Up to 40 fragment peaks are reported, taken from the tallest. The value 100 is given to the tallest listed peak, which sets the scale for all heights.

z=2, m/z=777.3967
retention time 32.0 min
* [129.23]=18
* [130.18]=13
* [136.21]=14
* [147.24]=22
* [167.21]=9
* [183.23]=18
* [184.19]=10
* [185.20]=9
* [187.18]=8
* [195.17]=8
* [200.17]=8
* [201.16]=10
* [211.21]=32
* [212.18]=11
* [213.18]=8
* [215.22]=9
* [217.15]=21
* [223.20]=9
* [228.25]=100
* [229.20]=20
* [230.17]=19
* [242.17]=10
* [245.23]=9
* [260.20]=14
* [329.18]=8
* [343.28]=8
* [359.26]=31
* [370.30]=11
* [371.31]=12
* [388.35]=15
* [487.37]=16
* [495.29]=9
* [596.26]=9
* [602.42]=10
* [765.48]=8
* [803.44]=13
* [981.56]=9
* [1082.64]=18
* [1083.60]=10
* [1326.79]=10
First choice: VQMITSEYDVQIK (confident, 99%)
Elemental formula: C68H112N16O23S
Theoretical neutral mass: 1552.7807 Da
Bond coverage: 10 of 12
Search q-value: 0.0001
Protein: Vigilin (412111, A0A7M7GQV2)
Location: 871-883
Organism: Apis mellifera
Residues whose order the peaks leave open: V1-Q2, S6-E7
Ions assigned: 228.25: b2 | 211.21: b2-NH3 | 359.26: b3 | 147.24: y1 | 1082.64: y9 | 129.23: y1-H2O | 487.37: y4 | 388.35: y3 | 260.20: y2 | 136.21: Y immonium | 371.31: y3-NH3 | 370.30: y3-H2O | 1326.79: y11 | 1083.60: y9 isotope | 602.42: y5 | 981.56: y8 | 765.48: y6 | 200.17: a2

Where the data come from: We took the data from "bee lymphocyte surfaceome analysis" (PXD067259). Source organism: Apis mellifera. Sample conditions: material: hemocytes; extract: cell-surface tryptic shaving peptides. The proteins had been digested by trypsin. Fragment spectra were generated by HCD and measured on Orbitrap Exploris 240. Fragment masses are of low resolution, good to about 0.5 m/z.